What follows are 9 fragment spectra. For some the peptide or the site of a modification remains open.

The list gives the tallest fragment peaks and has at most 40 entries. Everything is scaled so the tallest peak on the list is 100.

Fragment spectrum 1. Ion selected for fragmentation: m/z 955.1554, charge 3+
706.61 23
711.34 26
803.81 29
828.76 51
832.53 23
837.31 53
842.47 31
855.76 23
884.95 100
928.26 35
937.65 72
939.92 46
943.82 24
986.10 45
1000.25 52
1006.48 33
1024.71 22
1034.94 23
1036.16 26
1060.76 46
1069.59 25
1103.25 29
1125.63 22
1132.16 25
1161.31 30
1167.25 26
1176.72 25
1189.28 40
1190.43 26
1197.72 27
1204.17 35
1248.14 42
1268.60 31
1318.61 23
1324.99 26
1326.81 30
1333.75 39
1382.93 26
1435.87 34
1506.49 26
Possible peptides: no confident match

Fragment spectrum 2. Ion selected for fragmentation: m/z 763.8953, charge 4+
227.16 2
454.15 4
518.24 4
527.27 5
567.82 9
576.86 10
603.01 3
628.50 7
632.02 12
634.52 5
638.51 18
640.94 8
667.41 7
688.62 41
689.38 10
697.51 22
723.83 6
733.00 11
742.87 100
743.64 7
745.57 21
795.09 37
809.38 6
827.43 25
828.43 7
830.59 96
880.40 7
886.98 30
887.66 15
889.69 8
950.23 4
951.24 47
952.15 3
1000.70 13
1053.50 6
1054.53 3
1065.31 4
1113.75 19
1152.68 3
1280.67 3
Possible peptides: {"VHETDTGSPEVQIAVLTAEINAVNEHLR(+10.01)": "90%"}
Molecular formula: C124[13C]6H212N34[15N]4O46 | Precursor error: +0.7 ppm | Species: Staphylococcus aureus
Matched peaks:
603.01,y10++
638.51,y11++
745.57,y13++
795.09,y14++
830.59,y15++
886.98,y16++
951.24,y17++
634.52,y17+++
1000.70,y18++
667.41,y18+++
1065.31,y19++
1113.75,y20++
742.87,y20+++
827.43,b8
1053.50,b10
527.27,b10++
1152.68,b11
576.86,b11++
1280.67,b12
640.94,b12++
697.51,b13++
733.00,b14++
889.69,b17++
809.38,b8-H2O
567.82,b11-H2O++
632.02,b12-H2O++
723.83,b14-H2O++
880.40,b17-H2O++
688.62,y12++ or b13-H2O++
828.43,b8 M+1
1054.53,b10 M+1

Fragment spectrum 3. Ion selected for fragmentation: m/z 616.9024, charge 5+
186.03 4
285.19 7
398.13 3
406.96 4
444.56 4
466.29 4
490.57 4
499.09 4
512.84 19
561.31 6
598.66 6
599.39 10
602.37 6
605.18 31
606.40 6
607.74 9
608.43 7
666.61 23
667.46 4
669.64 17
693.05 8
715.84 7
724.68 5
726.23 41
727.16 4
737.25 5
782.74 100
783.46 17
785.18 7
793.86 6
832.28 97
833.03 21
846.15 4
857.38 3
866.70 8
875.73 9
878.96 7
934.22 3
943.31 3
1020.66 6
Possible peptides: {"R(+10.01)GVEYHSANPPLYDSSTFHQTSLGGDVK(+8.01)": "60%", "none of these": "40%"}
Matched peaks:
693.05,y13++
793.86,y15++
875.73,y16++
512.84,b9++
561.31,b10++
666.61,b12++
466.29,y5-NH3

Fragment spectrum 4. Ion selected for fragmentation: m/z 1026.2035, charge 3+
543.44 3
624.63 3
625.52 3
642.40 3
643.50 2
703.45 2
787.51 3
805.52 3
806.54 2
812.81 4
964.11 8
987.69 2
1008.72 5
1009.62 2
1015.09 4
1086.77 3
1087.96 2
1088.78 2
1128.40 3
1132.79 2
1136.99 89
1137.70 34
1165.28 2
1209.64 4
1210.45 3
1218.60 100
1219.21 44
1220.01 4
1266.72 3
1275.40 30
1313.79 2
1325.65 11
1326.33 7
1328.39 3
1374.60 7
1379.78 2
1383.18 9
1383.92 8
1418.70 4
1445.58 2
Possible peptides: {"VAAADTIYPFTQAENVWLPNK(+8.01)NDIIEK(+8.01)": "90%"}
Molecular formula: C128[13C]12H214N30[15N]4O43 | Precursor error: -0.0 ppm
Matched peaks:
1086.77,y9
964.11,y16++
1136.99,y19++
1218.60,y20++
1325.65,y22++
1383.18,y23++
642.40,b7
805.52,b8
787.51,b8-H2O
1087.96,y9 M+1

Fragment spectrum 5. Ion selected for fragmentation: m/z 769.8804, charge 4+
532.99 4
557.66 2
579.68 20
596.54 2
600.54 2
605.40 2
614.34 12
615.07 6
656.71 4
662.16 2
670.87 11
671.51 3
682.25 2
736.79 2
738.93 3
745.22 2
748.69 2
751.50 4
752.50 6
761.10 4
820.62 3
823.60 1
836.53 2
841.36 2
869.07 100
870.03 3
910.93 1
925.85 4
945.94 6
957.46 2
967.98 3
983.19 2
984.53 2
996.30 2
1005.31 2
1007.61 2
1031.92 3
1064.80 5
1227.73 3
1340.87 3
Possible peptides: {"LQER(+10.01)PTTLDYIPYIFDSFMELHGDR(+10.01)": "90%"}
Molecular formula: C127[13C]12H206N26[15N]8O42S | Precursor error: +0.3 ppm | Species: Staphylococcus aureus
Matched peaks:
738.93,y12++
820.62,y13++
869.07,y14++
579.68,y14+++
925.85,y15++
532.99,b9++
1227.73,b10
614.34,b10++
1340.87,b11
670.87,b11++

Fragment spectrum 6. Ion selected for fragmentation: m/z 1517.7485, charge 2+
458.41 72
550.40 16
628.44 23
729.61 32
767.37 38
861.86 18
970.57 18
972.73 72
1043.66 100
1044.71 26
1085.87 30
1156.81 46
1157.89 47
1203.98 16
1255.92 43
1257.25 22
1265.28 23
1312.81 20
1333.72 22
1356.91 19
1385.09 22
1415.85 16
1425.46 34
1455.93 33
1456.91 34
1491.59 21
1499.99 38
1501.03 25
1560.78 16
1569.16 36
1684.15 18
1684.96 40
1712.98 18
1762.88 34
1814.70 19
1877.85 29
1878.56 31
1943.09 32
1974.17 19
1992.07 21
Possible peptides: {"NAQN(+0.98)GMSTSLSEEDIAEVIAGWTGIPLTK picked at isotope +1": "65%", "NAQNGMSTSLSEEDIAEVIAGWTGIPLTK picked at isotope +2": "15%", "none of these": "20%"}
Deamidation and a 13C precursor both add about 1 Da.
Matched peaks for the leading candidate:
458.41,y4
628.44,y6
729.61,y7
972.73,y9
1043.66,y10
1156.81,y11
1255.92,y12
1385.09,y13
1455.93,y14
1569.16,y15
1684.15,y16
1877.85,b18
1415.85,y27-H2O++
1333.72,b13-NH3
1560.78,b15-H2O
1974.17,b19-NH3
1044.71,y10 M+1
1456.91,y14 M+1

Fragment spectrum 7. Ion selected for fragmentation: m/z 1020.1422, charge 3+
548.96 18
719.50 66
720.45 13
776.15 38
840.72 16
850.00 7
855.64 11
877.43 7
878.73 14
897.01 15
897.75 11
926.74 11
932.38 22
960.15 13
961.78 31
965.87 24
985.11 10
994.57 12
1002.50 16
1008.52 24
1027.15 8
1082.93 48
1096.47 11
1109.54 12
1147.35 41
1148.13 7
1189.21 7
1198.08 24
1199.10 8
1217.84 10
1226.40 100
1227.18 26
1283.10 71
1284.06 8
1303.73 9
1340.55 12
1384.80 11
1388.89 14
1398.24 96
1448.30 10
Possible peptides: no confident match

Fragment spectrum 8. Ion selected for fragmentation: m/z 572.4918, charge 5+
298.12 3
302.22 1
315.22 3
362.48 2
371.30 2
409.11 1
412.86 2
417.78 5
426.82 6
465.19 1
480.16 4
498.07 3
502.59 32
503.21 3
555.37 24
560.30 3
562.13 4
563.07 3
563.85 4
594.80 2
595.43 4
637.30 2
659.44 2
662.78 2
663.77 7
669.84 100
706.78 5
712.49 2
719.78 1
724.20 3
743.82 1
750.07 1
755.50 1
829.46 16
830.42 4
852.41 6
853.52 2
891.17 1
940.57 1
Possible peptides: {"AR(+10.01)EIDEQPETELLSEYHSFK(+8.01)PVGR(+10.01)": "90%"}
Molecular formula: C106[13C]18H192N24[15N]10O42 | Precursor error: -0.5 ppm | Species: Staphylococcus aureus
Matched peaks:
662.78,y11++
669.84,y17+++
480.16,b4
595.43,b5
298.12,b5++
724.20,b6
852.41,b7
426.82,b7++
853.52,b7 M+1

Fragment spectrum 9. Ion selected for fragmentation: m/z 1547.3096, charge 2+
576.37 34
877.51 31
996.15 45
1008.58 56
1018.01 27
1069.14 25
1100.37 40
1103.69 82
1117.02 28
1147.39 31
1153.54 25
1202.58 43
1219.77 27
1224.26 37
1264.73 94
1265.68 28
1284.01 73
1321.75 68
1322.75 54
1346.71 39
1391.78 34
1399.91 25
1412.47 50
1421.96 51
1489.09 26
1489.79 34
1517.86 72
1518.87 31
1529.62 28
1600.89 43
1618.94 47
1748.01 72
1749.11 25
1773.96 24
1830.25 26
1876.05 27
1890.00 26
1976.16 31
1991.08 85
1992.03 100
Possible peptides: {"VR(+10.01)ELLEEEQQGPVTEQDIISYVLYPK(+8.01)": "90%"}
Molecular formula: C126[13C]12H219N27[15N]6O46 | Precursor error: +0.3 ppm | Species: Staphylococcus aureus
Matched peaks:
877.51,y7
1103.69,y9
1346.71,y11
1008.58,b8
1264.73,b10
1321.75,b11
1517.86,b13
1618.94,b14
1748.01,b15
1876.05,b16
1991.08,b17
996.15,b17++
1284.01,b22++
1421.96,b24++
1489.09,y25-H2O++
1600.89,b14-H2O
1265.68,b10 M+1
1322.75,b11 M+1
1518.87,b13 M+1
1749.11,b15 M+1
1992.03,b17 M+1

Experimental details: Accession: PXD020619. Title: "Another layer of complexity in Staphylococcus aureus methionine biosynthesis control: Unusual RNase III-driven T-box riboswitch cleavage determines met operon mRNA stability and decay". Taxon: Staphylococcus aureus subsp. aureus str. Newman. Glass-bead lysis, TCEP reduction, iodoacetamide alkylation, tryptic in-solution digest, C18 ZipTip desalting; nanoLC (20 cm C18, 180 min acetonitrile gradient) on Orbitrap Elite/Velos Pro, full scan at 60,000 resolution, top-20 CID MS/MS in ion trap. The digest was prepared with trypsin. Fragment masses are of low resolution, good to about 0.5 m/z.